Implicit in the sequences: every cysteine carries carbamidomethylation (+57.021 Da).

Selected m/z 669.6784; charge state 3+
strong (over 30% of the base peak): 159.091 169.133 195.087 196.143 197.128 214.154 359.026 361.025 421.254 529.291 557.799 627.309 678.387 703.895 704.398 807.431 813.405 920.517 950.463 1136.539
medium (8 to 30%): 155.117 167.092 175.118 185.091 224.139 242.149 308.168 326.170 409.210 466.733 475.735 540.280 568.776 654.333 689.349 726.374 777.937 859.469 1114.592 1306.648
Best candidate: QLTTSVAGLWHSVSYTTR (secure)
Mods: none | Mass error: -4.4 ppm | Cleavages seen: 10 of 17 | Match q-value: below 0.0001 | Protein match: Guanylate kinase (gmk, A0A0K2GC13) | Precursor neutral mass: 2006.013 Da
Matched peaks:
immonium W: 159.091
y1: 175.118
a2: 214.154
b2-H2O: 224.139
b2: 242.149
b3-NH3: 326.170
y8-H2O²⁺: 466.733
y8²⁺: 475.735
y4: 540.280
y9²⁺: 568.776
y5: 627.309
y12²⁺: 689.349
y6: 726.374
y7: 813.405
y8: 950.463
y9: 1136.539
y11: 1306.648

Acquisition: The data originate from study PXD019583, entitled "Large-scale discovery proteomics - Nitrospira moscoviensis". The sample derives from Nitrospira moscoviensis. Digestion was done with trypsin. Recorded on Q Exactive.